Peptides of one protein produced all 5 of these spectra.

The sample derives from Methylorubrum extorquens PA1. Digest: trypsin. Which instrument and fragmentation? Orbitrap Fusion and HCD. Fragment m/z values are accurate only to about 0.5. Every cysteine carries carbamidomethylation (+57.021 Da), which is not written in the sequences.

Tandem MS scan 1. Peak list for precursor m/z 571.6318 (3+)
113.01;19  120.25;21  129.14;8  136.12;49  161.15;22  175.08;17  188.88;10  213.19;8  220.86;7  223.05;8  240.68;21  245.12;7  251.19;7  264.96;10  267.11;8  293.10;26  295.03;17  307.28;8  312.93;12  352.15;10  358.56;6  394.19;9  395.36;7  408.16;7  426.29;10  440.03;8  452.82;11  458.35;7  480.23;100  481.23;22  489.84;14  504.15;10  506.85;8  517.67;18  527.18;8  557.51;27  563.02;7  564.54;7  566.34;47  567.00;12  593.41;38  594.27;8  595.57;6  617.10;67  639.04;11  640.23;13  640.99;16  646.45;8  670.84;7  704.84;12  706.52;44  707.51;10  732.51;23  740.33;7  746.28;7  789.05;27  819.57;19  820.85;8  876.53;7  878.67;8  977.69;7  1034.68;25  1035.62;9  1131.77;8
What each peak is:
136.12: imm(Y)
161.15: a2
175.08: y1
240.68: y4^2+
352.15: b3
480.23: y4
504.15: b10^2+
517.67: y10^2+
557.51: y11-H2O^2+
566.34: y11^2+
593.41: y5
594.27: y5 M+1
617.10: y12^2+
706.52: y6
707.51: y6 M+1
819.57: y7
977.69: y9
1034.68: y10
1035.62: y10 M+1
1131.77: y11
ID: GMYETPGGTILLPAHR (confidence 0.99)

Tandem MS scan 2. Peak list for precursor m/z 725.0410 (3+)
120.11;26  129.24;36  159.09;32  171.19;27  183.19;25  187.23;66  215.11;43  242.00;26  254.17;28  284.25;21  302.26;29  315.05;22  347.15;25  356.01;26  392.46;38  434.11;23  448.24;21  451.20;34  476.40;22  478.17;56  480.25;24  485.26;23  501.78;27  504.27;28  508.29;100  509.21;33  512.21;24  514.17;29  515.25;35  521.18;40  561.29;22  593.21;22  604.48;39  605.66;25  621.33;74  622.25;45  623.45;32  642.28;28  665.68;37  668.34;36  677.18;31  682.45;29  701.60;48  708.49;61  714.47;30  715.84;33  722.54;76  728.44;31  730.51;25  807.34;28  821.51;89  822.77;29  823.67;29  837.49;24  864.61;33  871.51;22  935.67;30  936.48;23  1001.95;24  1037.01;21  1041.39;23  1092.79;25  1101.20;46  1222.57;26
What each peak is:
120.11: imm(F)
187.23: a2
215.11: b2
284.25: b3-H2O
302.26: b3
451.20: y3
508.29: y4
509.21: y4 M+1
521.18: b10^2+
621.33: y5
677.18: b13^2+
722.54: y6
728.44: b7
807.34: b8-H2O
821.51: y7
823.67: y15^2+
935.67: b18^2+
1037.01: y19^2+
1041.39: b10
ID: TLSPEEAPDTPTIVTIGFER (confidence 0.99)

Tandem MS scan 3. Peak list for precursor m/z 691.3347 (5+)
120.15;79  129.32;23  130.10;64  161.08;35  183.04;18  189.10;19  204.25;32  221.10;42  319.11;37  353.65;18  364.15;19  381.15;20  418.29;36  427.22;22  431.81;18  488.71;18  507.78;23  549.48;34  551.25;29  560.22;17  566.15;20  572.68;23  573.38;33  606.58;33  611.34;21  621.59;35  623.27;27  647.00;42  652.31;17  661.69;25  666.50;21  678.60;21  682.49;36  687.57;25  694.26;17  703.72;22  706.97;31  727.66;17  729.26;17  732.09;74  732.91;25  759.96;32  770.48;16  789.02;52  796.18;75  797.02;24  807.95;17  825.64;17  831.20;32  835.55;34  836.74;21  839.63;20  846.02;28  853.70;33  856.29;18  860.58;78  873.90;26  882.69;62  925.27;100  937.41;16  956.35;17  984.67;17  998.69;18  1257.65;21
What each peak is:
120.15: imm(F)
161.08: a2
189.10: b2
204.25: y3^2+
507.78: y9^2+
572.68: b10^2+
606.58: y6
623.27: b6
647.00: y11^2+
682.49: y12^2+
729.26: b13^2+
732.09: y13^2+
770.48: y21^3+
796.18: y15^2+
860.58: y16^2+
925.27: y17^2+
998.69: y18^2+
1257.65: b11
ID: TSPHSLYDQDLVTFEEGAVAYDHRDAAGFIK (confidence 0.99)

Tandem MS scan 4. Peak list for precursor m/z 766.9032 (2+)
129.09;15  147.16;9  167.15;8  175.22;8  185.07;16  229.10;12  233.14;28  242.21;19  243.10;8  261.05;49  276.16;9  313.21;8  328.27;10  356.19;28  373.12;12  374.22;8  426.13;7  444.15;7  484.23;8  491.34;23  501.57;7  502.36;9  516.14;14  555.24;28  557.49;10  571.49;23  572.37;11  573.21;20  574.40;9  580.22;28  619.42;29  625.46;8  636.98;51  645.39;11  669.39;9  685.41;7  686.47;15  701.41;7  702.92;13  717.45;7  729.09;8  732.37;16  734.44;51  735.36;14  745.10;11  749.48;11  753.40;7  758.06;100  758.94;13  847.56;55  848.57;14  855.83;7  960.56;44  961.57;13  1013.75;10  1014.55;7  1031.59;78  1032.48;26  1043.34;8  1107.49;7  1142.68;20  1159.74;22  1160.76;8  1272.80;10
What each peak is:
129.09: y1-H2O
147.16: y1
233.14: a2
261.05: b2
276.16: y2
356.19: b3-H2O
374.22: b3
484.23: b4-H2O
491.34: y4
502.36: b4
555.24: b5-H2O
571.49: y10-H2O^2+
573.21: b5
574.40: b5 M+1
619.42: y5
636.98: y11^2+
669.39: b6-NH3
686.47: b6
717.45: y6-NH3
734.44: y6
735.36: y6 M+1
758.06: p-H2O^2+
847.56: y7
848.57: y7 M+1
960.56: y8
961.57: y8 M+1
1031.59: y9
1032.48: y9 M+1
1142.68: y10-NH3
1159.74: y10
1160.76: y10 M+1
1272.80: y11
ID: EMLQALIDKSQEK (confidence 0.99)

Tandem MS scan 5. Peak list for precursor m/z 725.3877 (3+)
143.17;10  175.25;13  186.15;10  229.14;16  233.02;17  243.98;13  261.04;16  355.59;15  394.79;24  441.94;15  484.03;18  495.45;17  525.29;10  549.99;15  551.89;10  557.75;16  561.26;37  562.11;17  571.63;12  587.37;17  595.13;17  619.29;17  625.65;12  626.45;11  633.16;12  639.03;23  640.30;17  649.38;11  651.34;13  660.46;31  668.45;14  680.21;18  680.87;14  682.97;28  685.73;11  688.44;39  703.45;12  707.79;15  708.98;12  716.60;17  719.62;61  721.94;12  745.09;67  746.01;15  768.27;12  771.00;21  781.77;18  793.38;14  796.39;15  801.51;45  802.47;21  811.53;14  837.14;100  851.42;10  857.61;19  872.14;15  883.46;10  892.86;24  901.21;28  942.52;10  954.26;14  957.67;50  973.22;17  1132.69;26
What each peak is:
175.25: y1
261.04: b2
561.26: y5
562.11: y5 M+1
639.03: y17^3+
660.46: y6
668.45: b6-H2O
688.44: y12^2+
719.62: p-H2O^3+
745.09: y13^2+
801.51: y14^2+
837.14: y15^2+
901.21: y16^2+
957.67: y17^2+
1132.69: y10
ID: EMLQALIDKSQEKVTGEVR (confidence 0.99)

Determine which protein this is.
Argininosuccinate synthase (argG, A0A1S1P3R3).

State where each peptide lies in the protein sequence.
TLSPEEAPDTPTIVTIGFER (217-236), GMYETPGGTILLPAHR (282-297), EMLQALIDKSQEK (334-346), EMLQALIDKSQEKVTGEVR (334-352), TSPHSLYDQDLVTFEEGAVAYDHRDAAGFIK (366-396).

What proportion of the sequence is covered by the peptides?
The coverage comes to 86 of 413 residues, or 21%.